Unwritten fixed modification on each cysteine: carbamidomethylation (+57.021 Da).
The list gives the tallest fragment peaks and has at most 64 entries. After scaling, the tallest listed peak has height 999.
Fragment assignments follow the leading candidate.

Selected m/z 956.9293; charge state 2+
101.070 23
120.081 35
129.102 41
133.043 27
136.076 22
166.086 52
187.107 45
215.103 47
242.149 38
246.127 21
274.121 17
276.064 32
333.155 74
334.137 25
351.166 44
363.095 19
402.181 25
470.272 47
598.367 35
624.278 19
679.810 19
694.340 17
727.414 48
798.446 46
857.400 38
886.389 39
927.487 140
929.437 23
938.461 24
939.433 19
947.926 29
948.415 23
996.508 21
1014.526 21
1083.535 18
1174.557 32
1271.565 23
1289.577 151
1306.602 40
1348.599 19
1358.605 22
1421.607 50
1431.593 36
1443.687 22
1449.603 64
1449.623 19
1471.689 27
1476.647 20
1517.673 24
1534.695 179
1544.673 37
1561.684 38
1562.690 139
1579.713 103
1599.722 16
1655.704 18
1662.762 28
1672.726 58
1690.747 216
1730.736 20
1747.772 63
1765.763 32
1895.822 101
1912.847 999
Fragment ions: 166.086: y1 +F, 351.166: y3 +QG, 624.278: y5 +CL, 215.103: b2 +DV, 470.272: b4 +VR, 598.367: b5 +K, 727.414: b6 +E, 798.446: b7 +A, 927.487: b8 +E, 1014.526: b9 +S, 1174.557: b10 +C, 1289.577: b11 +D, 1449.603: b12 +C, 1562.690: b13 +L, 1690.747: b14 +Q, 1747.772: b15 +G, 333.155: y3-H2O, 334.137: y3-NH3, 996.508: b9-H2O, 1271.565: b11-H2O, 1431.593: b12-H2O, 1544.673: b13-H2O, 1672.726: b14-H2O, 1730.736: b15-NH3, 187.107: a2, 1421.607: a12, 1534.695: a13, 1662.762: a14, 947.926: parent-H2O^2+, 948.415: parent-NH3^2+, 1912.847: parent, 363.095: int SCD, 402.181: int CLQ, 101.070: Imm-Q, 120.081: Imm-F, 133.043: Imm-C(cam)
Call: DVVRKEAESCDCLQGF
Estimated confidence: confident
Alternative assignments: n/a
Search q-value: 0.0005

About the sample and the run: This one is from Mus musculus. Note that the peptides were measured with no protease digestion. Spectra from Q Exactive.